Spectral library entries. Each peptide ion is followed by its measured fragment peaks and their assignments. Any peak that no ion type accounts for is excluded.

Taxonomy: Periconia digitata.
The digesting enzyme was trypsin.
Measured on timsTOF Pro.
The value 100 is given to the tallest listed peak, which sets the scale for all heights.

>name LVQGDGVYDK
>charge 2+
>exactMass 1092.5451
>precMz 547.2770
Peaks
1) 262.133: 4 <y2>
2) 425.200: 17 <y3>
3) 432.695: 3 <y8-NH3++>
4) 482.220: 4 <y9-NH3++>
5) 538.757: 3 <p-NH3++>
6) 581.283: 6 <y5>
7) 696.310: 7 <y6>
8) 753.337: 81 <y7>
9) 814.391: 14 <b8-H2O>
10) 863.376: 15 <y8-H2O>
11) 864.375: 63 <y8-NH3>
12) 881.394: 100 <y8>
13) 980.457: 7 <y9>
Conf.: 99%

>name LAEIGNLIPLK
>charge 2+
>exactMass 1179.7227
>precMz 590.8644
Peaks
1) 260.193: 2 <y2>
2) 314.168: 12 <b3>
3) 339.236: 2 <y3-H2O>
4) 341.214: 2 <int. NLI>
5) 357.246: 37 <y3>
6) 427.244: 5 <b4>
7) 470.325: 8 <y4>
8) 484.264: 2 <b5>
9) 570.318: 2 <a6>
10) 582.358: 5 <p-NH3++>
11) 583.412: 3 <y5>
12) 598.313: 4 <b6>
13) 680.431: 1 <y6-NH3>
14) 694.375: 4 <b7-NH3>
15) 697.453: 10 <y6>
16) 711.408: 14 <b7>
17) 737.456: 2 <y7-NH3>
18) 754.478: 100 <y7>
19) 807.462: 6 <b8-NH3>
20) 824.498: 6 <b8>
21) 867.562: 51 <y8>
22) 921.546: 2 <b9>
23) 979.586: 2 <y9-NH3>
24) 996.605: 28 <y9>
25) 1049.620: 2 <y10-H2O>
26) 1067.641: 30 <y10>
27) 1180.718: 8 <p>
Conf.: 99%

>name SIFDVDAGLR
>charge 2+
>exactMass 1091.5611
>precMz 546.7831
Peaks
1) 345.218: 2 <y3>
2) 399.230: 1 <y4-NH3>
3) 416.260: 1 <y4>
4) 446.729: 5 <y8++>
5) 463.222: 4 <b4>
6) 531.284: 12 <y5>
7) 537.775: 3 <p-H2O++>
8) 630.352: 12 <y6>
9) 745.379: 55 <y7>
10) 892.447: 100 <y8>
Conf.: 99%

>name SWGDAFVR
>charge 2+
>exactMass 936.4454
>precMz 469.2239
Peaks
1) 246.120: 3 <a2>
2) 421.253: 2 <y3>
3) 492.288: 16 <y4>
4) 607.313: 6 <y5>
5) 647.304: 1 <y6-NH3>
6) 664.334: 100 <y6>
7) 850.411: 3 <y7>
Conf.: 99%